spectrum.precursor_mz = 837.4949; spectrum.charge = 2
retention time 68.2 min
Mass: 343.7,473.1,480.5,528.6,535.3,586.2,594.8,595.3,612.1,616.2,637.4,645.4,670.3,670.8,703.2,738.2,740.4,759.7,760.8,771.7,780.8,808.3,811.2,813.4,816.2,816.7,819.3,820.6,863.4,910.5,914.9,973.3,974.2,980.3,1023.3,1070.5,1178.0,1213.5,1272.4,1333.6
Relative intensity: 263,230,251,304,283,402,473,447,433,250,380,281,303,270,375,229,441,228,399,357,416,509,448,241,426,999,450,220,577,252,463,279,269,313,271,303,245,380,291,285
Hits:
#1 (+229.16)-LLEGEEERLK(+229.16) [90%]
Mods: a TMT 6/10/11-plex tag on the N-terminus and a TMT 6/10/11-plex tag on K10
Formula: C68[13C]8H130N16[15N]2O23
Calculated mass: 1672.9765 Da
Mass error: -0.8 ppm
Bonds covered: 2 of 9
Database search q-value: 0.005
Peak assignments: 645.4 (y_3) | 771.7 (b_5)

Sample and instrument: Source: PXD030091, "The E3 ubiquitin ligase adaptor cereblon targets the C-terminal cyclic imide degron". The study's record names Homo sapiens and Bos taurus. Conditions of this sample: strain: MM.1S; material: cells. Digestion: trypsin. The instrument in this experiment was Orbitrap Fusion Lumos; ions were fragmented by CID. The fragment scans are low resolution (about ±0.5 m/z).